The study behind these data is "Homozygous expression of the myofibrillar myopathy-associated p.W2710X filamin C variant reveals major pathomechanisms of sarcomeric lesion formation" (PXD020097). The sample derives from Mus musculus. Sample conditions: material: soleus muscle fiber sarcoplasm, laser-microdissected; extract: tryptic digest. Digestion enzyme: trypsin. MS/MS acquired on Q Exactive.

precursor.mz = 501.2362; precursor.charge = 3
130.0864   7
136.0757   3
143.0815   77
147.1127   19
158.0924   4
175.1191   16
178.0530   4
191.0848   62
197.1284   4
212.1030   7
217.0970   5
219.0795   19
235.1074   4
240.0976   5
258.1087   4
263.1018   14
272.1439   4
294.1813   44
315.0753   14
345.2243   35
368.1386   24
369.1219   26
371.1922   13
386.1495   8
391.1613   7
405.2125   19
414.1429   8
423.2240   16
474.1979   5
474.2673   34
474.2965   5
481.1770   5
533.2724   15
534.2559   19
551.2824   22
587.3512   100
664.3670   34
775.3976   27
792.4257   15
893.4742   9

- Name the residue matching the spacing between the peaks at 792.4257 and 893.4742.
  A residue mass of 101.0477, that of threonine (T), matches the observed gap of 101.0485.

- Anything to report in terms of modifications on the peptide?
  No modification to report.

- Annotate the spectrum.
  * 147.1127 = y1 +K
* 294.1813 = y2 +F
* 423.2240 = y3 +E
* 551.2824 = y4 +Q
* 664.3670 = y5 +I
* 792.4257 = y6 +Q
* 893.4742 = y7 +T
* 219.0795 = b2 +SM
* 481.1770 = b4 +FD
* 130.0864 = y1-NH3
* 405.2125 = y3-H2O
* 533.2724 = y4-H2O
* 534.2559 = y4-NH3
* 775.3976 = y6-NH3
* 191.0848 = a2
* 235.1074 = int. FD-CO
* 240.0976 = int. QE-H2O
* 258.1087 = int. QE
* 263.1018 = int. FD
* 371.1922 = int. IQE
* 391.1613 = int. FDQ

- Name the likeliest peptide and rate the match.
  * SMFDQTQIQEFK - near certain, 99%

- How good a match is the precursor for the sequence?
  The mass error is -3.4 ppm, as the calculated m/z is 501.2379.

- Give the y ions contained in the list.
  y1, y2, y3, y4, y5, y6 and y7.

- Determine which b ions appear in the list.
  b2 and b4.

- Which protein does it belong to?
  Myosin regulatory light chain 11 (Myl11, P97457), residues 20 to 31.